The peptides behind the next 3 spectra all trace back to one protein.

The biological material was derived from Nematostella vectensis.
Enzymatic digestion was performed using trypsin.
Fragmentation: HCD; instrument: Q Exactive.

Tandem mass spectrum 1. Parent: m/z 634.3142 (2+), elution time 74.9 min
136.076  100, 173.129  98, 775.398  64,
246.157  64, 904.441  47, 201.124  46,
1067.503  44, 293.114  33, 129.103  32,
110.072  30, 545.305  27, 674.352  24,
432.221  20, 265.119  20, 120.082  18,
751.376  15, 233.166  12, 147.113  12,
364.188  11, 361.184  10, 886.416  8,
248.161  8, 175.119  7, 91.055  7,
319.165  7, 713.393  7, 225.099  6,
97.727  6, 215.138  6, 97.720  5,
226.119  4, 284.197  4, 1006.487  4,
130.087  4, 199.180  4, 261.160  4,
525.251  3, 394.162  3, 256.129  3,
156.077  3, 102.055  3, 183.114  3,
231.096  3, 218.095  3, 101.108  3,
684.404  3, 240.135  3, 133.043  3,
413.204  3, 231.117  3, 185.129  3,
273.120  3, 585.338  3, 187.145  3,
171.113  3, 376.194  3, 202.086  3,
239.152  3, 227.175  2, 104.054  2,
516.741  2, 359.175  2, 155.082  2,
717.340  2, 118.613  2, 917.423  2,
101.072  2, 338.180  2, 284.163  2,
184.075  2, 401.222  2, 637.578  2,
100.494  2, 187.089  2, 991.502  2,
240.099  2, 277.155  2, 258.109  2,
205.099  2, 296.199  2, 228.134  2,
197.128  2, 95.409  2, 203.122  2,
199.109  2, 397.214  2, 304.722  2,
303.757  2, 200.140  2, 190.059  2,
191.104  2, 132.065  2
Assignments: 175.119 y1 +R, 246.157 y2 +A, 361.184 y3 +D, 432.221 y4 +A, 545.305 y5 +L, 674.352 y6 +E, 775.398 y7 +T, 904.441 y8 +E, 1067.503 y9 +Y, 201.124 b2 +SL, 364.188 b3 +Y, 525.251 y9-H2O++, 183.114 b2-H2O, 173.129 a2, 185.129 int LA, 231.096 int ET, 258.109 int ADA, 265.119 int YE-CO, 277.155 int LY, 293.114 int YE, 394.162 int YET, 102.055 imm. E, 136.076 imm. Y
Candidate sequences:
  SLYETELADAR 99%

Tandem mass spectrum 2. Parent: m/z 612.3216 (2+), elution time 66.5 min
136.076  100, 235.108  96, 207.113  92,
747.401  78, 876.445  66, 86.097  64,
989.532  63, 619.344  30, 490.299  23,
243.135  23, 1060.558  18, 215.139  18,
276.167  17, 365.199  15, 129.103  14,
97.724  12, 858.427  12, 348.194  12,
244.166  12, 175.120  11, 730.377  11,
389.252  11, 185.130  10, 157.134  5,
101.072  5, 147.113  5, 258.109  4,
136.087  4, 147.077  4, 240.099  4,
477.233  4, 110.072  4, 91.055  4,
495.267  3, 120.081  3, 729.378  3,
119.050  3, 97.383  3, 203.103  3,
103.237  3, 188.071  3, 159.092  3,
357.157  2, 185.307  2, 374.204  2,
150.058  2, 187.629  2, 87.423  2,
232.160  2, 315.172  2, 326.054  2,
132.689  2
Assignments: 175.120 y1 +R, 276.167 y2 +T, 389.252 y3 +L, 490.299 y4 +T, 619.344 y5 +E, 747.401 y6 +Q, 374.204 y6++, 876.445 y7 +E, 989.532 y8 +L, 495.267 y8++, 1060.558 y9 +A, 235.108 b2 +YA, 348.194 b3 +L, 477.233 b4 +E, 730.377 y6-NH3, 365.199 y6-H2O++, 858.427 y7-H2O, 207.113 a2, 157.134 int AL-CO, 185.130 int AL, 215.139 int TL, 240.099 int EQ-H2O, 243.135 int LE, 258.109 int EQ, 86.097 imm. L/I, 101.072 imm. Q, 136.076 imm. Y
Candidate sequences:
  YALEQETLTR 99%

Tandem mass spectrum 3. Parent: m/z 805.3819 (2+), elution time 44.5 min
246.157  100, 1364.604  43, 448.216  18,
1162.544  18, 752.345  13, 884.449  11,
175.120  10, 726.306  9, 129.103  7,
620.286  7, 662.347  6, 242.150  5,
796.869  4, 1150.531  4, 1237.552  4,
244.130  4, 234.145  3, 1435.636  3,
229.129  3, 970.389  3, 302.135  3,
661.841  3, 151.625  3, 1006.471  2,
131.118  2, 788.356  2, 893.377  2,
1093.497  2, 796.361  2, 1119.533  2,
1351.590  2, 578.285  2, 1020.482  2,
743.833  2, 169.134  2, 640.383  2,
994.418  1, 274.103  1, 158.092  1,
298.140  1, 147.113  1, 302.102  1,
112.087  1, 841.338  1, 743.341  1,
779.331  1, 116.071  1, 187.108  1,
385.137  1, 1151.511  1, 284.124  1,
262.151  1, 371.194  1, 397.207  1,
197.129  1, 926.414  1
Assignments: 175.120 y1 +R, 246.157 y2 +A, 448.216 y4 +SD, 726.306 y6 +YD, 841.338 y7 +D, 970.389 y8 +E, 620.286 y10++ +LR, 242.150 b2 +LQ, 371.194 b3 +E, 640.383 b5 +LR, 884.449 b7 +ED, 1162.544 b9 +YD, 1364.604 b11 +SD, 1435.636 b12 +A, 158.092 y1-NH3, 229.129 y2-NH3, 1351.590 y11-NH3, 796.869 precursor-NH3++, 274.103 int SDA, 112.087 imm. R-NH3
Candidate sequences:
  LQELREDYDSDAR 99%

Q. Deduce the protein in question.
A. Lamin (NEMVEDRAFT_v1g170348, A7SGD1).

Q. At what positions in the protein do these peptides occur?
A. SLYETELADAR (88-98), YALEQETLTR (190-199), LQELREDYDSDAR (257-269).

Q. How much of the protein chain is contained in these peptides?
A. Of the 580 residues in the protein, the peptides cover 34, or 6%.